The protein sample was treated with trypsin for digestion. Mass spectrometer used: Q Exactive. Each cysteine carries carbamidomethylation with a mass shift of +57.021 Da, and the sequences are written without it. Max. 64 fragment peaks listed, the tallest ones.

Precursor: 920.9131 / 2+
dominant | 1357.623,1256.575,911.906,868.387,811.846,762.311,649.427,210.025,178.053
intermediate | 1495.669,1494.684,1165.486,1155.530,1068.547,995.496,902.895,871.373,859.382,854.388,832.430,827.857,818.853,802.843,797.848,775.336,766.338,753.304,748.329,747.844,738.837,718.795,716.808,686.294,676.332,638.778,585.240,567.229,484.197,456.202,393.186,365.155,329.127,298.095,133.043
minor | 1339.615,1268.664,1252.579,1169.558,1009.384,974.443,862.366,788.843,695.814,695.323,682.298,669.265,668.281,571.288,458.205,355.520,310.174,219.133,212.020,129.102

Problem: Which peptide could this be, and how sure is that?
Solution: VSCHTTCYRPTCVIS - 0.99

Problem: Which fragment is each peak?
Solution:
Imm-C(cam)	133.043
y2	219.133
CH internal	298.095
b3-H2O	329.127
a4	456.202
PTCV internal	458.205
b4	484.197
b5-H2O	567.229
PTCVI internal	571.288
b5	585.240
b6-H2O	668.281
y6	676.332
b11++	682.298
b6	686.294
y12-H2O++	738.837
y12++	747.844
b12-H2O++	753.304
b12++	762.311
b13-H2O++	802.843
b13++	811.846
y13-H2O++	818.853
y13++	827.857
y7	832.430
b14-H2O++	859.382
y14-H2O++	862.366
b14++	868.387
y14++	871.373
prec-H2O++	911.906
y8	995.496
b8	1009.384
y9	1155.530
b9	1165.486
y10	1256.575
y11-H2O	1339.615
y11	1357.623
y12	1494.684

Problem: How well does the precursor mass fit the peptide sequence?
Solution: Error in ppm: +2.7 (calculated m/z 920.9106).

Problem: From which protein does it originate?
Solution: Keratin-associated protein 4-5 (KRTAP4-5, Q9BYR2, Homo sapiens), residues 154 to 168; number of other genes with the same peptide: 5.

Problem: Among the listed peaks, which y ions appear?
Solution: y2, y6, y7, y8, y9, y10, y11, y12, y13 and y14.